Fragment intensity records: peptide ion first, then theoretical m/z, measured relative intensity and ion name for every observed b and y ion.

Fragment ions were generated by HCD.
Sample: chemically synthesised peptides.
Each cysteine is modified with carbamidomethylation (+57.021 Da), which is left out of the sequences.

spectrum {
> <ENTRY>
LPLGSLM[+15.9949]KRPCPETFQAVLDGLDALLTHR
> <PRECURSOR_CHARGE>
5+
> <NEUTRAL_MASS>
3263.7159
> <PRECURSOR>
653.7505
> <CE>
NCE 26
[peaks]
175.1190 [6] <y1>
207.1164 [1] <y3++>
211.1441 [11] <b2>
263.6584 [1] <y4++>
312.1779 [6] <y2>
324.2282 [2] <b3>
355.7190 [3] <y6++>
381.2496 [1] <b4>
408.5629 [5] <y11+++>
413.2256 [21] <y3>
413.2325 [21] <y7++>
441.5858 [5] <y12+++>
456.2493 [1] <b12+++>
465.2648 [2] <y13+++>
469.7745 [1] <y8++>
498.2853 [26] <y9++>
499.2635 [8] <b13+++>
507.9510 [3] <y14+++>
526.3096 [17] <y4>
532.9460 [15] <b14+++>
555.7988 [53] <y10++>
556.9738 [3] <y15+++>
581.9689 [16] <b15+++>
612.3408 [100] <y11++>
624.6551 [42] <b16+++>
633.6705 [3] <y17+++>
648.3341 [21] <b17+++>
661.8750 [55] <y12++>
681.3569 [3] <b18+++>
697.3936 [77] <y13++>
710.4308 [8] <y6>
719.3650 [2] <y19+++>
748.3916 [10] <b13++>
761.4229 [30] <y14++>
776.4011 [3] <b21+++>
798.9155 [36] <b14++>
825.4577 [15] <y7>
834.9570 [5] <y15++>
872.4496 [33] <b15++>
936.4789 [13] <b16++>
971.9975 [26] <b17++>
995.5632 [7] <y9>
1021.5317 [6] <b18++>
1110.5902 [5] <y10>
1223.6743 [4] <y11>
}

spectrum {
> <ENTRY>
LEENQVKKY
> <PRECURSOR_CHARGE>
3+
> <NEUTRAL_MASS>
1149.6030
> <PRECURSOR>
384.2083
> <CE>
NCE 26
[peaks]
182.0812 [17] <y1>
243.1339 [14] <b2>
310.1761 [17] <y2>
390.2242 [12] <y6++>
438.2711 [10] <y3>
454.7455 [56] <y7++>
519.2667 [100] <y8++>
537.3395 [8] <y4>
665.3981 [5] <y5>
779.4410 [9] <y6>
}

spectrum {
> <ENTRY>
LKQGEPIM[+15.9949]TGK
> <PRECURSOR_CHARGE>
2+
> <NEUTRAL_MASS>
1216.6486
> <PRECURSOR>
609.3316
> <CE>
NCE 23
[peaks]
147.1128 [1] <y1>
204.1343 [5] <y2>
242.1863 [86] <b2>
305.1819 [9] <y3>
331.6807 [2] <y6++>
370.2449 [39] <b3>
427.2664 [4] <b4>
452.2173 [7] <y4>
488.7420 [15] <y9++>
552.7896 [36] <y10++>
556.3090 [36] <b5>
662.3542 [58] <y6>
766.4457 [3] <b7>
791.3968 [6] <y7>
848.4182 [62] <y8>
913.4811 [8] <b8>
976.4768 [100] <y9>
}

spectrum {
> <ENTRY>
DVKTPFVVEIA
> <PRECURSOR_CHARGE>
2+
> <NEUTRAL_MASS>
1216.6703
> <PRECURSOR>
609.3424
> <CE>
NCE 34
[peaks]
203.1390 [56] <y2>
215.1026 [9] <b2>
271.1526 [1] <b5++>
332.1816 [5] <y3>
343.1976 [7] <b3>
344.6869 [3] <b6++>
394.2211 [19] <b7++>
431.2500 [2] <y4>
443.7553 [12] <b8++>
444.2453 [22] <b4>
508.2766 [2] <b9++>
541.2980 [2] <b5>
688.3665 [41] <b6>
774.4396 [2] <y7>
787.4349 [100] <b7>
886.5033 [30] <b8>
1003.5823 [2] <y9>
1015.5459 [46] <b9>
}

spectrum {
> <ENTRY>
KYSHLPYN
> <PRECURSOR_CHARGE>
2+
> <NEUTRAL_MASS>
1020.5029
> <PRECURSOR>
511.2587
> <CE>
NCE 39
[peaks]
133.0608 [100] <y1>
258.6319 [10] <b4++>
292.1656 [9] <b2>
296.1241 [82] <y2>
315.1739 [11] <b5++>
363.7003 [23] <b6++>
379.1976 [7] <b3>
393.1768 [93] <y3>
445.2320 [5] <b7++>
506.2609 [13] <y4>
516.2565 [75] <b4>
629.3406 [85] <b5>
726.3933 [4] <b6>
730.3519 [3] <y6>
889.4567 [3] <b7>
893.4152 [2] <y7>
}